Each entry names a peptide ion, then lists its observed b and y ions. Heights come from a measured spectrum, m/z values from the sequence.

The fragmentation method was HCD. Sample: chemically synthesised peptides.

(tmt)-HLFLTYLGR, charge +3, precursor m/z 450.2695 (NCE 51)
175.119 ... 20 = y1
184.118 ... 6 = b1 2+
232.140 ... 9 = y2
345.224 ... 8 = y3
367.229 ... 100 = b1
480.313 ... 22 = b2
508.288 ... 5 = y4
609.336 ... 5 = y5
627.382 ... 3 = b3

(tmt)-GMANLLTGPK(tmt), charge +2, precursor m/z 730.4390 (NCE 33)
287.192 ... 24 = b1
376.276 ... 47 = y1
418.232 ... 42 = b2
473.328 ... 70 = y2
489.269 ... 35 = b3
530.350 ... 100 = y3
603.312 ... 69 = b4
631.398 ... 98 = y4
716.396 ... 85 = b5
744.482 ... 65 = y5
829.480 ... 66 = b6
857.566 ... 18 = y6
930.528 ... 37 = b7
971.609 ... 18 = y7
987.549 ... 22 = b8
1042.646 ... 13 = y8
1084.602 ... 9 = b9
1173.686 ... 5 = y9

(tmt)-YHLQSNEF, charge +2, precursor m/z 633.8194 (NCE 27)
295.129 ... 4 = y2
386.221 ... 25 = b4 2+
393.234 ... 5 = b1
429.737 ... 16 = b5 2+
486.759 ... 30 = b6 2+
496.204 ... 5 = y4
530.292 ... 22 = b2
551.280 ... 100 = b7 2+
643.377 ... 24 = b3
771.435 ... 30 = b4
858.467 ... 7 = b5
972.510 ... 7 = b6

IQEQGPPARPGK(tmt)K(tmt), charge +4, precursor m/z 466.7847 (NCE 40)
242.150 ... 35 = b2
376.276 ... 35 = y1
404.604 ... 20 = y7 3+
436.955 ... 59 = y8 3+
444.308 ... 100 = y4 2+
455.963 ... 76 = y9 3+
498.649 ... 40 = y10 3+
541.663 ... 47 = y11 3+
606.403 ... 64 = y7 2+
654.929 ... 41 = y8 2+
683.440 ... 93 = y9 2+
747.469 ... 20 = y10 2+
887.608 ... 19 = y4

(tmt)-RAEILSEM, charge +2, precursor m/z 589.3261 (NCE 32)
150.058 ... 25 = y1
279.101 ... 4 = y2
350.221 ... 11 = b4 2+
366.133 ... 4 = y3
386.271 ... 4 = b1
406.763 ... 27 = b5 2+
450.279 ... 39 = b6 2+
514.801 ... 100 = b7 2+
586.351 ... 14 = b3
699.435 ... 15 = b4
812.519 ... 23 = b5
899.551 ... 17 = b6
1028.594 ... 16 = b7

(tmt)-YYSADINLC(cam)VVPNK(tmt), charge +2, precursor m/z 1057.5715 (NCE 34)
376.276 ... 25 = y1
393.234 ... 16 = b1
490.319 ... 3 = y2
556.297 ... 10 = b2
587.371 ... 100 = y3
643.329 ... 7 = b3
686.440 ... 14 = y4
714.366 ... 5 = b4
785.508 ... 4 = y5
829.393 ... 32 = b5
942.477 ... 10 = b6
945.539 ... 6 = y6
1058.623 ... 4 = y7
1169.604 ... 6 = b8
1172.666 ... 3 = y8
1285.750 ... 2 = y9
1329.635 ... 5 = b9
1400.777 ... 1 = y10
1428.703 ... 4 = b10
1527.771 ... 5 = b11

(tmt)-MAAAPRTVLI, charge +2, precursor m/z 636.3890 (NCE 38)
132.102 ... 4 = y1
245.186 ... 22 = y2
361.211 ... 48 = b1
414.242 ... 35 = b6 2+
432.248 ... 26 = b2
464.765 ... 14 = b7 2+
503.285 ... 36 = b3
514.300 ... 22 = b8 2+
570.842 ... 34 = b9 2+
574.322 ... 100 = b4
671.375 ... 2 = b5
698.456 ... 16 = y6
769.493 ... 9 = y7
840.530 ... 15 = y8
911.567 ... 37 = y9
1027.592 ... 1 = b8

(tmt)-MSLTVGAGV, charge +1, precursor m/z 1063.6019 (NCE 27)
303.166 ... 2 = y4
361.211 ... 17 = b1
402.235 ... 2 = y5
448.243 ... 17 = b2
503.282 ... 2 = y6
561.327 ... 44 = b3
616.366 ... 1 = y7
662.374 ... 74 = b4
703.398 ... 1 = y8
761.443 ... 100 = b5
818.464 ... 45 = b6
889.501 ... 76 = b7
946.523 ... 25 = b8

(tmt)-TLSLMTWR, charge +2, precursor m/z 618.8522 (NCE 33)
175.119 ... 100 = y1
331.218 ... 40 = b1
361.198 ... 13 = y2
444.302 ... 21 = b2
462.246 ... 7 = y3
531.334 ... 21 = b3
593.286 ... 8 = y4
644.418 ... 49 = b4
706.370 ... 6 = y5
775.459 ... 41 = b5
793.403 ... 18 = y6
876.506 ... 43 = b6
906.487 ... 20 = y7
1062.586 ... 6 = b7